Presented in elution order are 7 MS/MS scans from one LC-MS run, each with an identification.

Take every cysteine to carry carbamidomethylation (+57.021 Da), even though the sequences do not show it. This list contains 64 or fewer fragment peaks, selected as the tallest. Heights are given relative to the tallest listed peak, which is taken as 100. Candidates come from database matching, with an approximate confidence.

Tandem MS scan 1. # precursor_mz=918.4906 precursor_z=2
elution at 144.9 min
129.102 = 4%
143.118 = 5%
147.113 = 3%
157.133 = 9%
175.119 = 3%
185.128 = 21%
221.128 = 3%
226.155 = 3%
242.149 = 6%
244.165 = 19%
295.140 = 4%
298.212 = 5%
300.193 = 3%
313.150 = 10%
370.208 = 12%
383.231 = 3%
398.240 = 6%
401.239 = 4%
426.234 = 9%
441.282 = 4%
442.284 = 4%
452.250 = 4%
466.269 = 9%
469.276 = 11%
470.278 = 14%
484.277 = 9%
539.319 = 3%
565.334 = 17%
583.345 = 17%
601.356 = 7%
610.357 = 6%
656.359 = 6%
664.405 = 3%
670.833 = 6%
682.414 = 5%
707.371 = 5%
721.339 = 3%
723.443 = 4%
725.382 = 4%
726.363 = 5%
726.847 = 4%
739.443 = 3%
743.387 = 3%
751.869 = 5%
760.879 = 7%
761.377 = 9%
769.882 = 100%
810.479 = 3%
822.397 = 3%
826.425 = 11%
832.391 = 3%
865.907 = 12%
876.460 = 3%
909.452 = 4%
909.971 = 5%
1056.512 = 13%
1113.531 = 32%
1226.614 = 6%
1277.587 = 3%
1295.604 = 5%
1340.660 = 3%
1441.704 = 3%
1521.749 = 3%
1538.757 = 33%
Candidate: ALIPTNIGPHDFQSTPK
How sure: good, 90%
Modifications: none; Explained intensity: 60%; Backbone bonds with an ion: 11 of 16
Fragment assignments:
129.102 = 4% = y1-H2O
143.118 = 5% = ?
147.113 = 3% = y1
157.133 = 9% = a2
175.119 = 3% = ?
185.128 = 21% = b2
221.128 = 3% = ?
226.155 = 3% = y2-H2O
242.149 = 6% = ?
244.165 = 19% = y2
295.140 = 4% = internal PTN-H2O
298.212 = 5% = b3
300.193 = 3% = ?
313.150 = 10% = internal PTN
370.208 = 12% = ?
383.231 = 3% = ?
398.240 = 6% = ?
401.239 = 4% = ?
426.234 = 9% = internal IPTN
441.282 = 4% = ?
442.284 = 4% = ?
452.250 = 4% = ?
466.269 = 9% = ?
469.276 = 11% = ?
470.278 = 14% = ?
484.277 = 9% = ?
539.319 = 3% = ?
565.334 = 17% = ?
583.345 = 17% = ?
601.356 = 7% = ?
610.357 = 6% = b6
656.359 = 6% = ?
664.405 = 3% = ?
670.833 = 6% = y12++
682.414 = 5% = ?
707.371 = 5% = y6
721.339 = 3% = ?
723.443 = 4% = b7
725.382 = 4% = ?
726.363 = 5% = ?
726.847 = 4% = ?
739.443 = 3% = ?
743.387 = 3% = ?
751.869 = 5% = ?
760.879 = 7% = y14-H2O++
761.377 = 9% = y14-NH3++
769.882 = 100% = y14++
810.479 = 3% = ?
822.397 = 3% = y7
826.425 = 11% = y15++
832.391 = 3% = ?
865.907 = 12% = ?
876.460 = 3% = ?
909.452 = 4% = ?
909.971 = 5% = p-NH3++
1056.512 = 13% = y9
1113.531 = 32% = y10
1226.614 = 6% = y11
1277.587 = 3% = ?
1295.604 = 5% = ?
1340.660 = 3% = y12
1441.704 = 3% = y13
1521.749 = 3% = ?
1538.757 = 33% = y14

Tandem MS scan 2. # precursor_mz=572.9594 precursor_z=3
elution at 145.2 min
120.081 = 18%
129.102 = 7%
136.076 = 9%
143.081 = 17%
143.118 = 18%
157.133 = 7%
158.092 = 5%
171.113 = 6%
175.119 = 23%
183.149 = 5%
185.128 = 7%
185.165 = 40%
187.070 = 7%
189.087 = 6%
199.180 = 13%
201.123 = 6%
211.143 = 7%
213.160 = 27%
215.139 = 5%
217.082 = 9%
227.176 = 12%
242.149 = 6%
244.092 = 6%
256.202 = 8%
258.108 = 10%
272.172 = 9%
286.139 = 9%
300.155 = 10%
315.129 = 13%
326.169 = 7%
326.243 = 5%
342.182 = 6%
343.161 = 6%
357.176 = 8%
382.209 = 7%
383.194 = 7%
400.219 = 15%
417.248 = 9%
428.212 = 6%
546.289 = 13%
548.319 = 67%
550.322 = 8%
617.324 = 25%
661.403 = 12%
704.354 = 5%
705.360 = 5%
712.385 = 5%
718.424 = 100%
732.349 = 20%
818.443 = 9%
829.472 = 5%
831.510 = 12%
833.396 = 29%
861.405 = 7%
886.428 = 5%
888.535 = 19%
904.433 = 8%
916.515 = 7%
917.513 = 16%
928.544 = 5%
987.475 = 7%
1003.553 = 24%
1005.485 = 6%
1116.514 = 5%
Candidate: LVLADAETATDAELER
How sure: firm, 99%
Modifications: none; Explained intensity: 33%; Backbone bonds with an ion: 10 of 15
Fragment assignments:
120.081 = 18% = ?
129.102 = 7% = ?
136.076 = 9% = ?
143.081 = 17% = ?
143.118 = 18% = ?
157.133 = 7% = ?
158.092 = 5% = y1-NH3
171.113 = 6% = ?
175.119 = 23% = y1
183.149 = 5% = ?
185.128 = 7% = ?
185.165 = 40% = a2
187.070 = 7% = ?
189.087 = 6% = ?
199.180 = 13% = ?
201.123 = 6% = ?
211.143 = 7% = ?
213.160 = 27% = b2
215.139 = 5% = ?
217.082 = 9% = ?
227.176 = 12% = ?
242.149 = 6% = ?
244.092 = 6% = ?
256.202 = 8% = ?
258.108 = 10% = internal ADA
272.172 = 9% = ?
286.139 = 9% = ?
300.155 = 10% = internal LAD
315.129 = 13% = ?
326.169 = 7% = ?
326.243 = 5% = b3
342.182 = 6% = ?
343.161 = 6% = ?
357.176 = 8% = ?
382.209 = 7% = ?
383.194 = 7% = ?
400.219 = 15% = y3-NH3
417.248 = 9% = y3
428.212 = 6% = ?
546.289 = 13% = y4
548.319 = 67% = ?
550.322 = 8% = ?
617.324 = 25% = y5
661.403 = 12% = ?
704.354 = 5% = ?
705.360 = 5% = ?
712.385 = 5% = b7
718.424 = 100% = ?
732.349 = 20% = y6
818.443 = 9% = ?
829.472 = 5% = ?
831.510 = 12% = ?
833.396 = 29% = y7
861.405 = 7% = ?
886.428 = 5% = y8-H2O
888.535 = 19% = ?
904.433 = 8% = y8
916.515 = 7% = ?
917.513 = 16% = ?
928.544 = 5% = ?
987.475 = 7% = y9-H2O
1003.553 = 24% = ?
1005.485 = 6% = y9
1116.514 = 5% = y10-H2O

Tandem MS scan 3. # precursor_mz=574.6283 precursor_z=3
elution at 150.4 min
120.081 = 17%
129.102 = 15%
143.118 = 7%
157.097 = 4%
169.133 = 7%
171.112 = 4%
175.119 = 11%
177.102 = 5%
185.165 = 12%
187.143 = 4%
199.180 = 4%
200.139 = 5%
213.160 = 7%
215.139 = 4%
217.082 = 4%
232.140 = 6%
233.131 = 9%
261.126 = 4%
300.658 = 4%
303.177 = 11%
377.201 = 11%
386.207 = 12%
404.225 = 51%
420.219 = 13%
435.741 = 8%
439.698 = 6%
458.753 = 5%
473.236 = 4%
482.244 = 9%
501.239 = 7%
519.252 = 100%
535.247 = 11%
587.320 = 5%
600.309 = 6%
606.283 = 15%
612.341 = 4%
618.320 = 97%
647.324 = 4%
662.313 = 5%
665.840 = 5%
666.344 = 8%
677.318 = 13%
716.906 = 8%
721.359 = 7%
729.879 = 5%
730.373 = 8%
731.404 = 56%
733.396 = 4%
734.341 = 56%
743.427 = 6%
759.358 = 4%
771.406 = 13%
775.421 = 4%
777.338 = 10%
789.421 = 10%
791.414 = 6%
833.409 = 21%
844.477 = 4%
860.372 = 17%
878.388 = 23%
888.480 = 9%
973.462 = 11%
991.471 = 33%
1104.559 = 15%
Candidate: AKEEGFDTLLVDTAGR
How sure: firm, 99%
Modifications: none; Explained intensity: 60%; Backbone bonds with an ion: 11 of 15
Fragment assignments:
120.081 = 17% = Imm-F
129.102 = 15% = ?
143.118 = 7% = ?
157.097 = 4% = ?
169.133 = 7% = ?
171.112 = 4% = ?
175.119 = 11% = y1
177.102 = 5% = ?
185.165 = 12% = internal LV-CO
187.143 = 4% = internal TL-CO
199.180 = 4% = ?
200.139 = 5% = b2
213.160 = 7% = internal LV
215.139 = 4% = internal TL
217.082 = 4% = internal DT
232.140 = 6% = y2
233.131 = 9% = ?
261.126 = 4% = ?
300.658 = 4% = y6-H2O++
303.177 = 11% = y3
377.201 = 11% = ?
386.207 = 12% = ?
404.225 = 51% = y4
420.219 = 13% = ?
435.741 = 8% = ?
439.698 = 6% = b8++
458.753 = 5% = ?
473.236 = 4% = ?
482.244 = 9% = ?
501.239 = 7% = y5-H2O
519.252 = 100% = y5
535.247 = 11% = ?
587.320 = 5% = ?
600.309 = 6% = y6-H2O
606.283 = 15% = ?
612.341 = 4% = ?
618.320 = 97% = y6
647.324 = 4% = ?
662.313 = 5% = b6
665.840 = 5% = ?
666.344 = 8% = ?
677.318 = 13% = ?
716.906 = 8% = ?
721.359 = 7% = ?
729.879 = 5% = ?
730.373 = 8% = ?
731.404 = 56% = y7
733.396 = 4% = ?
734.341 = 56% = ?
743.427 = 6% = ?
759.358 = 4% = ?
771.406 = 13% = ?
775.421 = 4% = ?
777.338 = 10% = b7
789.421 = 10% = ?
791.414 = 6% = ?
833.409 = 21% = ?
844.477 = 4% = ?
860.372 = 17% = b8-H2O
878.388 = 23% = b8
888.480 = 9% = ?
973.462 = 11% = b9-H2O
991.471 = 33% = b9
1104.559 = 15% = b10

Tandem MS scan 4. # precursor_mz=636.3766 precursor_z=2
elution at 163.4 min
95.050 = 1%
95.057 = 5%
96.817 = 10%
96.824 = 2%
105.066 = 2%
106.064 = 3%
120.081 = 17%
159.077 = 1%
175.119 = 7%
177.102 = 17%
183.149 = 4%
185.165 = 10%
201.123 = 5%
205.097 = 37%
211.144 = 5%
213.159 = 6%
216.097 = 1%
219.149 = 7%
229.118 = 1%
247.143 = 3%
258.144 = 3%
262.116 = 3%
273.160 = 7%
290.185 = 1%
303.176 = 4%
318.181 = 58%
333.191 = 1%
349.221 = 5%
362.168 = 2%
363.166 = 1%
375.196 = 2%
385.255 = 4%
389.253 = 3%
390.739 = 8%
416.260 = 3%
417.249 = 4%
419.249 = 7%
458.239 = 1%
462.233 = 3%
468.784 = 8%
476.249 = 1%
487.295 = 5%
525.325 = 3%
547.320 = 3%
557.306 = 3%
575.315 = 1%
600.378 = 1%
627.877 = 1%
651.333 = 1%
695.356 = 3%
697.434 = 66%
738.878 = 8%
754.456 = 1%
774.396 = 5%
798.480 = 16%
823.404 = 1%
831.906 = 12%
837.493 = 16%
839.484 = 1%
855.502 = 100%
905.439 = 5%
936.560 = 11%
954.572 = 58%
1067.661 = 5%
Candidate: GFIVGTPLALQR
How sure: firm, 99%
Modifications: none; Explained intensity: 82%; Backbone bonds with an ion: 10 of 11
Fragment assignments:
95.050 = 1% = ?
95.057 = 5% = ?
96.817 = 10% = ?
96.824 = 2% = ?
105.066 = 2% = ?
106.064 = 3% = ?
120.081 = 17% = Imm-F
159.077 = 1% = internal GT
175.119 = 7% = y1
177.102 = 17% = a2
183.149 = 4% = internal PL-CO
185.165 = 10% = internal IV-CO
201.123 = 5% = ?
205.097 = 37% = b2
211.144 = 5% = internal PL
213.159 = 6% = internal IV
216.097 = 1% = ?
219.149 = 7% = ?
229.118 = 1% = ?
247.143 = 3% = ?
258.144 = 3% = internal VGT
262.116 = 3% = ?
273.160 = 7% = ?
290.185 = 1% = a3
303.176 = 4% = y2
318.181 = 58% = b3
333.191 = 1% = ?
349.221 = 5% = y6++
362.168 = 2% = ?
363.166 = 1% = ?
375.196 = 2% = ?
385.255 = 4% = ?
389.253 = 3% = a4
390.739 = 8% = y7-H2O++
416.260 = 3% = y3
417.249 = 4% = b4
419.249 = 7% = y8-H2O++
458.239 = 1% = ?
462.233 = 3% = ?
468.784 = 8% = y9-H2O++
476.249 = 1% = ?
487.295 = 5% = y4
525.325 = 3% = y10-H2O++
547.320 = 3% = a6
557.306 = 3% = b6-H2O
575.315 = 1% = b6
600.378 = 1% = y5
627.877 = 1% = ?
651.333 = 1% = ?
695.356 = 3% = ?
697.434 = 66% = y6
738.878 = 8% = ?
754.456 = 1% = ?
774.396 = 5% = ?
798.480 = 16% = y7
823.404 = 1% = ?
831.906 = 12% = ?
837.493 = 16% = y8-H2O
839.484 = 1% = ?
855.502 = 100% = y8
905.439 = 5% = ?
936.560 = 11% = y9-H2O
954.572 = 58% = y9
1067.661 = 5% = y10

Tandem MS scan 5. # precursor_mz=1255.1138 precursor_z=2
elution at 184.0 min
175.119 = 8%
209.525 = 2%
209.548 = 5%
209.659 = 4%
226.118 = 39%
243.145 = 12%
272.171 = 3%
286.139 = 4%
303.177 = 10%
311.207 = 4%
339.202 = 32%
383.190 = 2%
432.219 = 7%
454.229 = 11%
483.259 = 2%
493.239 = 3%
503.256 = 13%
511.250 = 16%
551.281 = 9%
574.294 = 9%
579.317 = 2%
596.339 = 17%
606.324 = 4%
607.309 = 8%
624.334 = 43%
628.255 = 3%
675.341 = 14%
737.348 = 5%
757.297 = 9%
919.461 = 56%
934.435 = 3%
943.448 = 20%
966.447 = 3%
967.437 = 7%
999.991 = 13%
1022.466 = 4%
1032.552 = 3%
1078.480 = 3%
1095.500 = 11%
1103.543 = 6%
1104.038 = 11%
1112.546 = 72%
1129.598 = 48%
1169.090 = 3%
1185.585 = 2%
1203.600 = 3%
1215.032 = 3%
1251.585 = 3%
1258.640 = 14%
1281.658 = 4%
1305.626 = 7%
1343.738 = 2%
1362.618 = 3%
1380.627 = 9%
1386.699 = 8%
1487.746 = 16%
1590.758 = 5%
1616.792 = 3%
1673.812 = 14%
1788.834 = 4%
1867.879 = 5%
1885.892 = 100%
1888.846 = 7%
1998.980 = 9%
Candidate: DGLPQLPDGETQEPLPFTAAEQR
How sure: firm, 99%
Modifications: none; Explained intensity: 87%; Backbone bonds with an ion: 20 of 22
Fragment assignments:
175.119 = 8% = y1
209.525 = 2% = ?
209.548 = 5% = ?
209.659 = 4% = ?
226.118 = 39% = internal PQ
243.145 = 12% = ?
272.171 = 3% = ?
286.139 = 4% = b3
303.177 = 10% = y2
311.207 = 4% = ?
339.202 = 32% = internal LPQ
383.190 = 2% = b4
432.219 = 7% = y3
454.229 = 11% = internal QLPD
483.259 = 2% = a5
493.239 = 3% = b5-H2O
503.256 = 13% = y4
511.250 = 16% = b5
551.281 = 9% = internal PQLPD
574.294 = 9% = y5
579.317 = 2% = ?
596.339 = 17% = a6
606.324 = 4% = b6-H2O
607.309 = 8% = b6-NH3
624.334 = 43% = b6
628.255 = 3% = internal PDGETQ
675.341 = 14% = y6
737.348 = 5% = ?
757.297 = 9% = ?
919.461 = 56% = y8
934.435 = 3% = y17-H2O++
943.448 = 20% = y17++
966.447 = 3% = ?
967.437 = 7% = ?
999.991 = 13% = y18++
1022.466 = 4% = ?
1032.552 = 3% = y9
1078.480 = 3% = ?
1095.500 = 11% = ?
1103.543 = 6% = y20-H2O++
1104.038 = 11% = y20-NH3++
1112.546 = 72% = y20++
1129.598 = 48% = y10
1169.090 = 3% = y21++
1185.585 = 2% = ?
1203.600 = 3% = ?
1215.032 = 3% = ?
1251.585 = 3% = b12
1258.640 = 14% = y11
1281.658 = 4% = ?
1305.626 = 7% = ?
1343.738 = 2% = ?
1362.618 = 3% = b13-H2O
1380.627 = 9% = b13
1386.699 = 8% = y12
1487.746 = 16% = y13
1590.758 = 5% = b15
1616.792 = 3% = y14
1673.812 = 14% = y15
1788.834 = 4% = y16
1867.879 = 5% = y17-H2O
1885.892 = 100% = y17
1888.846 = 7% = ?
1998.980 = 9% = y18

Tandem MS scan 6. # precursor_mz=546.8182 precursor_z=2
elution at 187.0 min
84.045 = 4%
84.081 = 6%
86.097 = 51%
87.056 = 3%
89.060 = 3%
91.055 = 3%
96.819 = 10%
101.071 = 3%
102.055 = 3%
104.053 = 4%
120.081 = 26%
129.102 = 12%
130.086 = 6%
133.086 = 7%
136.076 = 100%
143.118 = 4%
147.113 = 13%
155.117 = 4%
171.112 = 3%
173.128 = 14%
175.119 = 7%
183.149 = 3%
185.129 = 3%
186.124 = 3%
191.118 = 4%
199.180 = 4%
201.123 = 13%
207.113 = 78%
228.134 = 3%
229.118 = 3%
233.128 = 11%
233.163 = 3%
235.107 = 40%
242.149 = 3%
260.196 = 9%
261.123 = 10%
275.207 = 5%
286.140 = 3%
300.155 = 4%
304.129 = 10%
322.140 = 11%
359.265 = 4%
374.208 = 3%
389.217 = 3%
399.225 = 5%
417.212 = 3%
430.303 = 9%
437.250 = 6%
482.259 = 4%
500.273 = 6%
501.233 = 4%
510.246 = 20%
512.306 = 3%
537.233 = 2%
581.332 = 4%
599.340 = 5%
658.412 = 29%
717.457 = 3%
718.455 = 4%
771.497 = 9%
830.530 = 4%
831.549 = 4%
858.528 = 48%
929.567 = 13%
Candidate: YASILDAVLK
How sure: firm, 99%
Modifications: none; Explained intensity: 71%; Backbone bonds with an ion: 8 of 9
Fragment assignments:
84.045 = 4% = ?
84.081 = 6% = Imm-K-NH3
86.097 = 51% = Imm-L/I
87.056 = 3% = ?
89.060 = 3% = ?
91.055 = 3% = ?
96.819 = 10% = ?
101.071 = 3% = ?
102.055 = 3% = ?
104.053 = 4% = ?
120.081 = 26% = ?
129.102 = 12% = y1-H2O
130.086 = 6% = y1-NH3
133.086 = 7% = ?
136.076 = 100% = Imm-Y
143.118 = 4% = internal AV-CO
147.113 = 13% = y1
155.117 = 4% = ?
171.112 = 3% = internal AV
173.128 = 14% = internal SI-CO
175.119 = 7% = ?
183.149 = 3% = ?
185.129 = 3% = ?
186.124 = 3% = ?
191.118 = 4% = ?
199.180 = 4% = ?
201.123 = 13% = internal SI
207.113 = 78% = a2
228.134 = 3% = ?
229.118 = 3% = internal LD
233.128 = 11% = ?
233.163 = 3% = ?
235.107 = 40% = b2
242.149 = 3% = ?
260.196 = 9% = y2
261.123 = 10% = ?
275.207 = 5% = ?
286.140 = 3% = internal DAV
300.155 = 4% = internal LDA
304.129 = 10% = b3-H2O
322.140 = 11% = b3
359.265 = 4% = y3
374.208 = 3% = ?
389.217 = 3% = ?
399.225 = 5% = internal LDAV
417.212 = 3% = b4-H2O
430.303 = 9% = y4
437.250 = 6% = ?
482.259 = 4% = ?
500.273 = 6% = ?
501.233 = 4% = ?
510.246 = 20% = ?
512.306 = 3% = ?
537.233 = 2% = ?
581.332 = 4% = ?
599.340 = 5% = ?
658.412 = 29% = y6
717.457 = 3% = ?
718.455 = 4% = ?
771.497 = 9% = y7
830.530 = 4% = ?
831.549 = 4% = ?
858.528 = 48% = y8
929.567 = 13% = y9

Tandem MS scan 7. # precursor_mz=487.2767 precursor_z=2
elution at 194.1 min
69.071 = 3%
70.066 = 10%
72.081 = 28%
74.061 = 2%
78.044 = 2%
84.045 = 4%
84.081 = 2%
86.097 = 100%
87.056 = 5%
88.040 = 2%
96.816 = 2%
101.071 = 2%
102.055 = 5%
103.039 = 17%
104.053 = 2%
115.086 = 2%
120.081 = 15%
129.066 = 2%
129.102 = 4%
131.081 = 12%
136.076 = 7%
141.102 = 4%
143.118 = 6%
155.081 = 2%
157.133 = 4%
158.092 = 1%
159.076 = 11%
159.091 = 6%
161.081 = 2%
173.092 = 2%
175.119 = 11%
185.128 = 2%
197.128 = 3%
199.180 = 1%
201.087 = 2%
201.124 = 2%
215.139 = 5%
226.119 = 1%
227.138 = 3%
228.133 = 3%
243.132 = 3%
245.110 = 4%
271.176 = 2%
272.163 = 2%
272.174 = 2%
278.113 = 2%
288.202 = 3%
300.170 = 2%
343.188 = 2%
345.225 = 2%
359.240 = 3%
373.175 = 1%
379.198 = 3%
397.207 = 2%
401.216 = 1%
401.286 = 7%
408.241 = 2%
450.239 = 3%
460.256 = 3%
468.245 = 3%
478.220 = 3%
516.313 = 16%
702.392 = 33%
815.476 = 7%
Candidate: SAIWDLLR
How sure: firm, 99%
Modifications: none; Explained intensity: 56%; Backbone bonds with an ion: 6 of 7
Fragment assignments:
69.071 = 3% = ?
70.066 = 10% = ?
72.081 = 28% = ?
74.061 = 2% = ?
78.044 = 2% = ?
84.045 = 4% = ?
84.081 = 2% = ?
86.097 = 100% = Imm-L/I
87.056 = 5% = ?
88.040 = 2% = Imm-D
96.816 = 2% = ?
101.071 = 2% = ?
102.055 = 5% = ?
103.039 = 17% = ?
104.053 = 2% = ?
115.086 = 2% = ?
120.081 = 15% = ?
129.066 = 2% = ?
129.102 = 4% = ?
131.081 = 12% = a2
136.076 = 7% = ?
141.102 = 4% = ?
143.118 = 6% = ?
155.081 = 2% = ?
157.133 = 4% = internal AI-CO
158.092 = 1% = y1-NH3
159.076 = 11% = b2
159.091 = 6% = Imm-W
161.081 = 2% = ?
173.092 = 2% = ?
175.119 = 11% = y1
185.128 = 2% = internal AI
197.128 = 3% = ?
199.180 = 1% = ?
201.087 = 2% = ?
201.124 = 2% = ?
215.139 = 5% = ?
226.119 = 1% = ?
227.138 = 3% = ?
228.133 = 3% = ?
243.132 = 3% = ?
245.110 = 4% = ?
271.176 = 2% = y2-NH3
272.163 = 2% = b3
272.174 = 2% = internal IW-CO
278.113 = 2% = ?
288.202 = 3% = y2
300.170 = 2% = internal IW
343.188 = 2% = y5-NH3++
345.225 = 2% = ?
359.240 = 3% = ?
373.175 = 1% = ?
379.198 = 3% = ?
397.207 = 2% = ?
401.216 = 1% = ?
401.286 = 7% = y3
408.241 = 2% = y6++
450.239 = 3% = ?
460.256 = 3% = ?
468.245 = 3% = ?
478.220 = 3% = ?
516.313 = 16% = y4
702.392 = 33% = y5
815.476 = 7% = y6

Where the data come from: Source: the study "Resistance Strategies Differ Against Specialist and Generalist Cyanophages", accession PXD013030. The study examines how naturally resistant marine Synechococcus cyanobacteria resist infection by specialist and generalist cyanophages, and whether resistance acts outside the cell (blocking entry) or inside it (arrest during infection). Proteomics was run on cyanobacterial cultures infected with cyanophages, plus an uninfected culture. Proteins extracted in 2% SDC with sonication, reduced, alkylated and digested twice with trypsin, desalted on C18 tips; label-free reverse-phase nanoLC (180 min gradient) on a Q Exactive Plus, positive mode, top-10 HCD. Recorded for this sample: organism: Synechococcus; treatment: cyanophage infection. The sample was digested using trypsin. How were the ions fragmented? By HCD.